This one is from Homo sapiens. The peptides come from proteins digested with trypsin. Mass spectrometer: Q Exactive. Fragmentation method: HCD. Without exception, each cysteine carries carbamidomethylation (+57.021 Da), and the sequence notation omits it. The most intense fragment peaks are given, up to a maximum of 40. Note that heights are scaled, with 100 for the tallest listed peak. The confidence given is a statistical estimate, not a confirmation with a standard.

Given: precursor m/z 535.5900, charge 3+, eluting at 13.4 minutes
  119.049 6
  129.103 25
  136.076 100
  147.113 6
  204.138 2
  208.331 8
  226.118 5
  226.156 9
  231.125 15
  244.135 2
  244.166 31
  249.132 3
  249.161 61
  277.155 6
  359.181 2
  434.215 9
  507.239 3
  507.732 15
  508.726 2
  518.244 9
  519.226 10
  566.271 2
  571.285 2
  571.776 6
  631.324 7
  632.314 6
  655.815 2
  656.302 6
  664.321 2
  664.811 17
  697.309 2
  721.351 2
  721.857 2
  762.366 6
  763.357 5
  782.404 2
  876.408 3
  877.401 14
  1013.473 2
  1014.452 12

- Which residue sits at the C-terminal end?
  Residue: lysine (K).

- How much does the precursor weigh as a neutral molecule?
  First m/z − 1.00728, then × 3: 1603.748 Da.

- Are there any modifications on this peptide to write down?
  Yes. Modification entry: deamidation on N7.

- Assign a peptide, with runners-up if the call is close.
  YIADKHN(+0.98)MLGGCPK (90%)

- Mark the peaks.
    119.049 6 [unknown]
  129.103 25 [y1-H2O+]
  136.076 100 [imm. Y]
  147.113 6 [y1+]
  204.138 2 [unknown]
  208.331 8 [unknown]
  226.118 5 [unknown]
  226.156 9 [y2-H2O+]
  231.125 15 [unknown]
  244.135 2 [unknown]
  244.166 31 [y2+]
  249.132 3 [unknown]
  249.161 61 [a2+]
  277.155 6 [b2+]
  359.181 2 [unknown]
  434.215 9 [unknown]
  507.239 3 [unknown]
  507.732 15 [y9++]
  508.726 2 [unknown]
  518.244 9 [y5+]
  519.226 10 [unknown]
  566.271 2 [unknown]
  571.285 2 [unknown]
  571.776 6 [y10++]
  631.324 7 [y6+]
  632.314 6 [unknown]
  655.815 2 [unknown]
  656.302 6 [y12-NH3++]
  664.321 2 [unknown]
  664.811 17 [y12++]
  697.309 2 [unknown]
  721.351 2 [y13++]
  721.857 2 [y13++ isotope]
  762.366 6 [y7+]
  763.357 5 [unknown]
  782.404 2 [unknown]
  876.408 3 [unknown]
  877.401 14 [y8+]
  1013.473 2 [unknown]
  1014.452 12 [y9+]

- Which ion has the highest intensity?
  The peak at m/z 136.076 comes from imm. Y, that is, the immonium ion of tyrosine.

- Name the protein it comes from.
  Glutathione S-transferase class-mu 26 kDa isozyme (P08515, Schistosoma japonicum), residues 74 to 87.